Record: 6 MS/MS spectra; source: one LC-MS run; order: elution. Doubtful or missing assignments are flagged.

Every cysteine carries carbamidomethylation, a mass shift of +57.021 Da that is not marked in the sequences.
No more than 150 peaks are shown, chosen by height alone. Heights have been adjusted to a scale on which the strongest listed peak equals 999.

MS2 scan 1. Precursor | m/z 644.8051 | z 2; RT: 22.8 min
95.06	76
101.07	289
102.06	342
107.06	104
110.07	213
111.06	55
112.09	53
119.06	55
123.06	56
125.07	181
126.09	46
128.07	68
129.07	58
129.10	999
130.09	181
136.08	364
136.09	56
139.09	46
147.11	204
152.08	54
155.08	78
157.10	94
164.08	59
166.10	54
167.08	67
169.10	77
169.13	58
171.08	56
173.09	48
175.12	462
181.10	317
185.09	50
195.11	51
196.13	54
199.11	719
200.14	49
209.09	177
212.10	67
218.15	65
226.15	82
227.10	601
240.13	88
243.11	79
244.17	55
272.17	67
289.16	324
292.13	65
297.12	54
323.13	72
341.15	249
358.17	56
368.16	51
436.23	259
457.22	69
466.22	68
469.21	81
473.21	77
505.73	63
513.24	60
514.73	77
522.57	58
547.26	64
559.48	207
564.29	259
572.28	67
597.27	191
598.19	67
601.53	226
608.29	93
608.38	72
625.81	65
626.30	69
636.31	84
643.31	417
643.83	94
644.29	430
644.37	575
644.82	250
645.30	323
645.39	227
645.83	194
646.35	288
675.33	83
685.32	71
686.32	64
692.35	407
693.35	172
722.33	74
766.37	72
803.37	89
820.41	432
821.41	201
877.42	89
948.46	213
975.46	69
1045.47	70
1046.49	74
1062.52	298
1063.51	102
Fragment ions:
175.12	y1 +R
289.16	y2 +N
436.23	y3 +F
564.29	y4 +Q
692.35	y5 +Q
820.41	y6 +Q
948.46	y7 +Q
1062.52	y8 +N
227.10	b2 +[Delta:H(2)C(2)]-EA
341.15	b3 +N
469.21	b4 +Q
597.27	b5 +Q
547.26	y4-NH3
675.33	y5-NH3
803.37	y6-NH3
466.22	y7-NH3++
1045.47	y8-NH3
209.09	b2-H2O
323.13	b3-H2O
128.07	a1
199.11	a2
243.11	int(NQ)
513.24	int(QQQQ)
101.07	Q immonium
102.06	E immonium
112.09	R-NH3 immonium
693.35	y5 M+1
821.41	y6 M+1
1046.49	y8-NH3 M+1
Interpretation: [Delta:H(2)C(2)]-EANQQQQFNR, probability 0.85

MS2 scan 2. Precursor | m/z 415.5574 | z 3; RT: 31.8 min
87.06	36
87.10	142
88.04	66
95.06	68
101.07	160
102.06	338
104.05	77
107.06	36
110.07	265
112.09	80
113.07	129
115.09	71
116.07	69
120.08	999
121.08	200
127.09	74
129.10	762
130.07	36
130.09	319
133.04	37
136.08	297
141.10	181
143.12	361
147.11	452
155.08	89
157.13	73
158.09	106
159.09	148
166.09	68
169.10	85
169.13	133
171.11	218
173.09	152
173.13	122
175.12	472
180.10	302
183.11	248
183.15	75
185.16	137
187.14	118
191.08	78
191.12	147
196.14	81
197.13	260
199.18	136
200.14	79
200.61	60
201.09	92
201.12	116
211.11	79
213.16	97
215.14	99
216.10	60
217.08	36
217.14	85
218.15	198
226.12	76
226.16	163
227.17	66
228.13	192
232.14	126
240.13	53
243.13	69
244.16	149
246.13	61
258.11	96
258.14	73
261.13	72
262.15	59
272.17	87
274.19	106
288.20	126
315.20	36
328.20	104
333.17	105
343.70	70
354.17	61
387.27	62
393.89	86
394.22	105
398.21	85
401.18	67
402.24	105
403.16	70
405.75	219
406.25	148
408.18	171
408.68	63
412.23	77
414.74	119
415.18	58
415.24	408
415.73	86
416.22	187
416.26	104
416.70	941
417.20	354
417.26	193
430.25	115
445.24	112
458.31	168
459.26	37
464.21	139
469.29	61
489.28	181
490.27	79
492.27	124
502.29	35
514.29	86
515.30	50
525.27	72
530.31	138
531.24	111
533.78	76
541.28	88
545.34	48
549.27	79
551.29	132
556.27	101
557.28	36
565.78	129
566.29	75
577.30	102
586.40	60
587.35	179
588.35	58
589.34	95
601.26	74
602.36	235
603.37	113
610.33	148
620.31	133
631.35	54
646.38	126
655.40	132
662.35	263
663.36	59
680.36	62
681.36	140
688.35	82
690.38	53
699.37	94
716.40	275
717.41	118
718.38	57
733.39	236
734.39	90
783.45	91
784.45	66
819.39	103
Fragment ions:
147.11	y1 +K
244.16	y2 +P
430.25	y3 +W
655.40	y5 +PK
328.20	y5++
783.45	y7 +GA
492.27	y9++ +AE
565.78	y10++ +M[Oxidation]
261.13	b2 +LM[Oxidation]
129.10	y1-H2O
130.09	y1-NH3
226.16	y2-H2O
412.23	y3-H2O
533.78	y10-CH4SO++
197.13	b2-CH4SO
525.27	b6-CH4SO
393.89	precursor-CH4SO+++
102.06	E immonium
104.05	M immonium
159.09	W immonium
394.22	precursor-CH4SO+++ M+1
566.29	y10++ M+1
784.45	y7 M+1
Interpretation: LM[Oxidation]AEGAPKWPK with an M+1 precursor, probability 0.90

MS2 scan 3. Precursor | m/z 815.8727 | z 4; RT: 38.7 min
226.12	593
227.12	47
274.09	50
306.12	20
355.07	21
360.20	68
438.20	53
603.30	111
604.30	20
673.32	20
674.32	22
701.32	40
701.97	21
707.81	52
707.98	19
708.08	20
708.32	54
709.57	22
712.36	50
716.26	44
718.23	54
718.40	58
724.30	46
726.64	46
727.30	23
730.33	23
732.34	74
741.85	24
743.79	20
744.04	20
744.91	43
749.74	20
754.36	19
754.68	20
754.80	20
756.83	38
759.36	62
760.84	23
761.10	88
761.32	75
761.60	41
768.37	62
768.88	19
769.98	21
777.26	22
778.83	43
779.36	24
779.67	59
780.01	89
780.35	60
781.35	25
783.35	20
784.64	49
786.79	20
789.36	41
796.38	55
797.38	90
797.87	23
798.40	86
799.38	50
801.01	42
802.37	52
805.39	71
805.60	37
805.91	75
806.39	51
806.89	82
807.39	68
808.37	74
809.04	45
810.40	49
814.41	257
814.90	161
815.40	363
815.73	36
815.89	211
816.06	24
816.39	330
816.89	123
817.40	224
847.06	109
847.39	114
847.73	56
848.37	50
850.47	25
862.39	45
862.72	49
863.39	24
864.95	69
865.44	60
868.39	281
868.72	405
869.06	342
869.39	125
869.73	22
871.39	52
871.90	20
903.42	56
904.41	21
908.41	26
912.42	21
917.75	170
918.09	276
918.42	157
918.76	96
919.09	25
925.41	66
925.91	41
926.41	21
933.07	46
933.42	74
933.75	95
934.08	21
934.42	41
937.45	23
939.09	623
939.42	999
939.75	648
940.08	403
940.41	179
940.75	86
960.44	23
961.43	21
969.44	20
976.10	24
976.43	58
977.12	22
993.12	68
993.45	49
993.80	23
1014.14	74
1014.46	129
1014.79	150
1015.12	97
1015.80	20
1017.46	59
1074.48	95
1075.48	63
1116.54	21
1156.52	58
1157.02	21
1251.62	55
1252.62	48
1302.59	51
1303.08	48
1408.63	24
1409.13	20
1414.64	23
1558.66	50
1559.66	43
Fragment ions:
360.20	y4
603.30	y6 +GW
732.34	y7 +E
789.36	y8 +G
903.42	y10 +GG
960.44	y11 +G
1017.46	y12 +G
1074.48	y13 +G
1414.64	y17
707.81	y17++
1558.66	y19 +SG
848.37	y20++ +H
925.41	y22++ +PG
868.39	y28+++
939.09	y30+++ +PD
1014.14	y32+++ +PQ
760.84	y32++++
727.30	y18-H2O++
1116.54	b10-H2O
799.38	precursor-CH4SO++++
438.20	int(PQPD)
708.32	y17++ M+1
761.10	y32++++ M+1
868.72	y28+++ M+1
869.06	y28+++ M+2
869.39	y28+++ M+3
925.91	y22++ M+1
926.41	y22++ M+2
939.42	y30+++ M+1
939.75	y30+++ M+2
940.08	y30+++ M+3
1075.48	y13 M+1
1559.66	y19 M+1
Interpretation: AFPQPDPQRPQM[Oxidation]PGHSGPGGEGGGGGGEGWGAGR with an M+2 precursor, probability 0.80

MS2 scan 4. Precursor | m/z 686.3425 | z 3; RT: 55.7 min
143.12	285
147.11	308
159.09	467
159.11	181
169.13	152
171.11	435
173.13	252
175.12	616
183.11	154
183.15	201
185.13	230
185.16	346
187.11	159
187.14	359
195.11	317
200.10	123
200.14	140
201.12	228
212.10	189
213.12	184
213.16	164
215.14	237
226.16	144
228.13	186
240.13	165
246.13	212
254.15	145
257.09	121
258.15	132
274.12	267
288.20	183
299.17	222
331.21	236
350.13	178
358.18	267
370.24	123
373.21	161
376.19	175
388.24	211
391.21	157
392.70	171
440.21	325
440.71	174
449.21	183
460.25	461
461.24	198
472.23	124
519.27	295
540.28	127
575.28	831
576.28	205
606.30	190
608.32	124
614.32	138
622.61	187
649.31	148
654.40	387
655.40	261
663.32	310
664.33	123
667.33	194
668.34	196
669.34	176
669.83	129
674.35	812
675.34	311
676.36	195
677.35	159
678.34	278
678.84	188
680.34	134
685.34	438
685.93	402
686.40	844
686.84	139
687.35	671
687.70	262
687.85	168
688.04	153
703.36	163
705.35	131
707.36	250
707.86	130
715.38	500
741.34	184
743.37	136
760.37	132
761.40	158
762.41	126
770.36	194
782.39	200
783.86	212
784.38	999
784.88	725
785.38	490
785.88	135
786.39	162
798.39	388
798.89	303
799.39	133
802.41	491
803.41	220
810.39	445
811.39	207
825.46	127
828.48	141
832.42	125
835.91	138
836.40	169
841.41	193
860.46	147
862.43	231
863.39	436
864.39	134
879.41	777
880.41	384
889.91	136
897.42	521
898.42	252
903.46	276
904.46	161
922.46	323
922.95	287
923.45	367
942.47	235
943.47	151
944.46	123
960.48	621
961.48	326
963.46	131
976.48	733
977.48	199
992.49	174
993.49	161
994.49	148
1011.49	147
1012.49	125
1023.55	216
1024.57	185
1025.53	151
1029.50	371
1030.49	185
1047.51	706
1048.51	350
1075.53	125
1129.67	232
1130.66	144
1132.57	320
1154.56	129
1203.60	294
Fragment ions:
175.12	y1 +R
331.21	y3 +GV
460.25	y4 +E
575.28	y5 +D
674.35	y6 +V
802.41	y7 +Q
903.46	y8 +T
960.48	y9 +G
1047.51	y10 +S
254.15	b2 +[Delta:H(2)C(2)]-NL
391.21	b3 +H
519.27	b4 +Q
606.30	b5 +S
663.32	b6 +G
810.39	b7 +F
897.42	b8 +S
449.21	b8++
1154.56	b11 +LSG
392.70	y7-H2O++
942.47	y9-H2O
472.23	y9-NH3++
1029.50	y10-H2O
1030.49	y10-NH3
879.41	b8-H2O
440.21	b8-H2O++
992.49	b9-H2O
226.16	a2
680.34	precursor-H2O+++
240.13	int(LSG-H2O)
258.15	int(LSG)
440.71	b8-H2O++ M+1
576.28	y5 M+1
664.33	b6 M+1
803.41	y7 M+1
811.39	b7 M+1
880.41	b8-H2O M+1
898.42	b8 M+1
904.46	y8 M+1
943.47	y9-H2O M+1
961.48	y9 M+1
993.49	b9-H2O M+1
1048.51	y10 M+1
Interpretation: [Delta:H(2)C(2)]-NLHQSGFSLSGTQVDEGVR, probability 0.75

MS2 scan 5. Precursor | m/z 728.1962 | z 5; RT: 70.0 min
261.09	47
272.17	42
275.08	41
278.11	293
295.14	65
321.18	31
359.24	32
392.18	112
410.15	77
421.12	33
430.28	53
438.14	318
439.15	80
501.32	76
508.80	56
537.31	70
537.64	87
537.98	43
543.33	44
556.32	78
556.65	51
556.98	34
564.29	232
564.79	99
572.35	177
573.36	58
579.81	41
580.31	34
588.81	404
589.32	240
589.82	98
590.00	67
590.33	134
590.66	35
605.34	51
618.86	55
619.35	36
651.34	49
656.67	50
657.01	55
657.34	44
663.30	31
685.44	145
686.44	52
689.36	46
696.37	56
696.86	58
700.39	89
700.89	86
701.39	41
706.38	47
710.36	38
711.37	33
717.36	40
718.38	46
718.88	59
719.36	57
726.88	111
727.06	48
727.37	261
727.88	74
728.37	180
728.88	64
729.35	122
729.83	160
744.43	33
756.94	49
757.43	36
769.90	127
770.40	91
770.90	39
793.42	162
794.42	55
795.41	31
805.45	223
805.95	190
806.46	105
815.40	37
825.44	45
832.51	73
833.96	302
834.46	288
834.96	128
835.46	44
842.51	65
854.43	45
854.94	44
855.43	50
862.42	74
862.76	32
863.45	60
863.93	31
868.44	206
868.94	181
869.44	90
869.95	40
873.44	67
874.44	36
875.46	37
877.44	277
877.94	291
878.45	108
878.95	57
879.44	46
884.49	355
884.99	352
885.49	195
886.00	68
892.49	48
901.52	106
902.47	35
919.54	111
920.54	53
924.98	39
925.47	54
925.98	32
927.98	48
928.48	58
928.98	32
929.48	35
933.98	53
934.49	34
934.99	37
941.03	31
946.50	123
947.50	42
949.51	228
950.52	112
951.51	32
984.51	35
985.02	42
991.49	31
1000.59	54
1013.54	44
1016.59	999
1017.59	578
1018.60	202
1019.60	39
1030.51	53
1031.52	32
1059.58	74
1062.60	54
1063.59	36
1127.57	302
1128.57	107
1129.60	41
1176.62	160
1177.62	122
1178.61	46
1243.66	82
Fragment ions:
321.18	y3 +SSK
842.51	y8
618.86	y11++ +THR
700.39	y12++ +Y
756.94	y13++ +L
805.45	y14++ +P
537.31	y14+++
833.96	y15++ +G
556.32	y15+++
884.49	y16++ +T
590.00	y16+++
941.03	y17++ +I
696.37	b12++
769.90	b13++ +F
877.44	b16++ +AGS
933.98	b17++ +I
984.51	b18++ +T
656.67	b18+++
868.44	b16-H2O++
924.98	b17-H2O++
925.47	b17-NH3++
537.64	y14+++ M+1
537.98	y14+++ M+2
556.65	y15+++ M+1
590.33	y16+++ M+1
590.66	y16+++ M+2
657.01	b18+++ M+1
696.86	b12++ M+1
700.89	y12++ M+1
770.40	b13++ M+1
770.90	b13++ M+2
805.95	y14++ M+1
834.46	y15++ M+1
834.96	y15++ M+2
868.94	b16-H2O++ M+1
869.44	b16-H2O++ M+2
869.95	b16-H2O++ M+3
877.94	b16++ M+1
878.45	b16++ M+2
878.95	b16++ M+3
884.99	y16++ M+1
885.49	y16++ M+2
886.00	y16++ M+3
925.98	b17-NH3++ M+1
985.02	b18++ M+1
Interpretation: KLLEGEETRFSTFAGSITGPLYTHRPPITISSK with an M+3 precursor, probability 0.90

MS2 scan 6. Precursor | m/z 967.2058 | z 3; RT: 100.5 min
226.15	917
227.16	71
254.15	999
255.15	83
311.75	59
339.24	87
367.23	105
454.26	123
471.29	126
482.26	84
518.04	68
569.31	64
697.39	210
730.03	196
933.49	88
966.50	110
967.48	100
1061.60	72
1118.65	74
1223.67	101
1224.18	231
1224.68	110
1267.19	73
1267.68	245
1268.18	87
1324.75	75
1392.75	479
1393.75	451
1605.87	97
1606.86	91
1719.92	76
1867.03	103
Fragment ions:
471.29	y4
697.39	y6 +PE
1392.75	y12
1605.87	y14 +NV
933.49	y16++ +FL
1223.67	y22++
1267.19	y23++ +S
254.15	b2 +[Delta:H(2)C(2)]-NL
367.23	b3 +I
454.26	b4 +S
226.15	a2
339.24	a3
482.26	int(PDLGV)
227.16	a2 M+1
255.15	b2 M+1
1224.18	y22++ M+1
1224.68	y22++ M+2
1393.75	y12 M+1
Interpretation: [Delta:H(2)C(2)]-NLISPDLGVVFLNVPENLKNPEPNIK, probability 0.40

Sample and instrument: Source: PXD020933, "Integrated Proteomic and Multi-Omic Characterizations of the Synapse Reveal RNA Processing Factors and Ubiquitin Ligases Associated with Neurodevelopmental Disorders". The study covers Homo sapiens and Mus musculus. The study maps the composition of the excitatory synapse by proteomics of postsynaptic density (PSD) preparations from human iPSC-derived induced neurons and third-trimester fetal human cortex. It also maps the interactors of the neurodevelopmental disorder proteins CUL3 and DDX3X by immunoprecipitation from adult mouse cortex, with IgG as control. Experimental condition: strain: hiPSC-derived induced neurons; material: induced neurons; time: 3 weeks; extract: postsynaptic density fraction. The peptides come from proteins digested with trypsin. Instrument used: Q Exactive. Fragmentation used: HCD.